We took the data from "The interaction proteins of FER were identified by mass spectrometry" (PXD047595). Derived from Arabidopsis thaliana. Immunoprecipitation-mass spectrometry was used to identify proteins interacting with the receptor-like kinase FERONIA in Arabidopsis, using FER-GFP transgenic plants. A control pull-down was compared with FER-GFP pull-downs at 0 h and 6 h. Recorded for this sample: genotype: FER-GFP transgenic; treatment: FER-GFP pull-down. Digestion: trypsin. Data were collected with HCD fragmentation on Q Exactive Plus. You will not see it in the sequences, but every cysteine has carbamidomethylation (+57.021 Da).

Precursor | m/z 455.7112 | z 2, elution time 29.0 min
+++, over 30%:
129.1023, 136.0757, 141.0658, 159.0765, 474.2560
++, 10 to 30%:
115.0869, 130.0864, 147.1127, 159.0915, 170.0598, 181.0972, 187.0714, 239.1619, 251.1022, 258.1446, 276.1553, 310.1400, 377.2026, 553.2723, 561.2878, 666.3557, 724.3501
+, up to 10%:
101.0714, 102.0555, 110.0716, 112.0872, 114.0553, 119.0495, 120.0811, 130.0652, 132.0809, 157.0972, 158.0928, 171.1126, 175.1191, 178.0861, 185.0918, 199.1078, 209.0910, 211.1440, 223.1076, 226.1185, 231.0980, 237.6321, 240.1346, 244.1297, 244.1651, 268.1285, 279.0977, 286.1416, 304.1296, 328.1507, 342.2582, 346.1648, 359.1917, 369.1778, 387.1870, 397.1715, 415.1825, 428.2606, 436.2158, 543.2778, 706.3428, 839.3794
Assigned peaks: y1 = 147.1127 | y2 = 276.1553 | y3 = 377.2026 | y4 = 474.2560 | y4++ = 237.6321 | y5 = 561.2878 | y6 = 724.3501 | y7 = 839.3794 | b2 = 187.0714 | y1-H2O = 129.1023 | y1-NH3 = 130.0864 | y2-H2O = 258.1446 | y3-H2O = 359.1917 | y5-H2O = 543.2778 | y6-H2O = 706.3428 | a2 = 159.0765 | SP-CO internal = 157.0972 | PT-CO internal = 171.1126 | PT-H2O internal = 181.0972 | SP internal = 185.0918 | PT internal = 199.1078 | YS-CO internal = 223.1076 | TE internal = 231.0980 | YS internal = 251.1022 | SPT-H2O internal = 268.1285 | DY internal = 279.0977 | SPT internal = 286.1416 | PTE-H2O internal = 310.1400 | PTE internal = 328.1507 | SPTE internal = 415.1825 | E immonium = 102.0555 | Y immonium = 136.0757
Possible sequences:
- ADYSPTEK (0.99)
PTMs: none
Neutral mass: 909.408 Da
Peptide ends: one end was not made by the enzyme
Stretches of unproven order: none